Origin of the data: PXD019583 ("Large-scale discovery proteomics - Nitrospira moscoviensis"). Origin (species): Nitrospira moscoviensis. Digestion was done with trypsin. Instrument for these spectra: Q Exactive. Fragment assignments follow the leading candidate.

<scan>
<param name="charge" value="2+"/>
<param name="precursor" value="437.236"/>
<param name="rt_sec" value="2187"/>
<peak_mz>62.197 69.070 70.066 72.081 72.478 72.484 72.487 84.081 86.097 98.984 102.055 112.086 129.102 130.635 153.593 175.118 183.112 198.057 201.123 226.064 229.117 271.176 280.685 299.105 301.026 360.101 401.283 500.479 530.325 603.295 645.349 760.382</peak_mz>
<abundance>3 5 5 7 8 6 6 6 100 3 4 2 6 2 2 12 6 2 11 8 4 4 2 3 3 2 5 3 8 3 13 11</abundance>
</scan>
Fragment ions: y1 +R 175.118 | y3 +IL 401.283 | y4 +E 530.325 | y5 +D 645.349 | y6 +D 760.382 | b2 +ID 229.117 | y2-NH3 271.176 | a2 201.123 | DDE internal 360.101 | imm(L/I) 86.097 | imm(E) 102.055 | imm(R-NH3) 112.086
Top candidate: IDDEILR
How sure: secure, 99%
Molecular formula: C37H64N10O14
Matched intensity: 67%
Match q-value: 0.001
Residues the ladder does not order: none